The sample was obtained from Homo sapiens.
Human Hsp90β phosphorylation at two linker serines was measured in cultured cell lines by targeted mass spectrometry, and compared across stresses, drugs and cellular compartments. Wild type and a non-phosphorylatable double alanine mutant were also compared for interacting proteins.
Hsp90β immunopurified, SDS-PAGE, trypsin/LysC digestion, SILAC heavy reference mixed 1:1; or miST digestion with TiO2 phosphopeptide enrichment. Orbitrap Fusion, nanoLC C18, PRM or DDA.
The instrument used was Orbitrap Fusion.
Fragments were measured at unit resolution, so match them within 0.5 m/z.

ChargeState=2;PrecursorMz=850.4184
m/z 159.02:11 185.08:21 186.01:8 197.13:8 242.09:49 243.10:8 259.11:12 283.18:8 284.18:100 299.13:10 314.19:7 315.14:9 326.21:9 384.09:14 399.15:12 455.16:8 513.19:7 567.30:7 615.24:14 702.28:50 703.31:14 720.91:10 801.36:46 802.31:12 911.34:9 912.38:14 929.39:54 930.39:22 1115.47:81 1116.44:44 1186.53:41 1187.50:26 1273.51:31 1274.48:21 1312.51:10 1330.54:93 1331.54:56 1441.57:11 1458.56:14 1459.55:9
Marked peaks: y1 +R[Label:13C(6)15N(4)] = 185.08, y2 +V = 284.18, y3 +D = 399.15, y5 +SE = 615.24, y6 +S = 702.28, y7 +V = 801.36, y8 +Q = 929.39, y9 +W = 1115.47, y10 +A = 1186.53, y11 +S = 1273.51, y12 +G = 1330.54, y13 +Q = 1458.56, b3 +GAL = 242.09, y8-H2O = 911.34, y8-NH3 = 912.38, y12-H2O = 1312.51, y13-NH3 = 1441.57, y13-H2O(2+) = 720.91, b7-H2O = 567.30, imm(W) = 159.02, y6 M+1 = 703.31, y7 M+1 = 802.31, y8 M+1 = 930.39, y9 M+1 = 1116.44, y10 M+1 = 1187.50, y11 M+1 = 1274.48, y12 M+1 = 1331.54, y13 M+1 = 1459.55
Sequence: GALQGSAWQVSSEDVR[Label:13C(6)15N(4)] - 0.99
Formula: C65[13C]6H112N18[15N]4O26 | Calculated mass: 1698.8201 Da | Error: +1.3 ppm | Backbone bonds with an ion: 12 of 15 | Source protein: Ribosomal biogenesis protein LAS1L (LAS1L, Q9Y4W2) | Protein positions: 631-646 | Taxon: Homo sapiens | Order taken from the database: G1-L3, S12-E13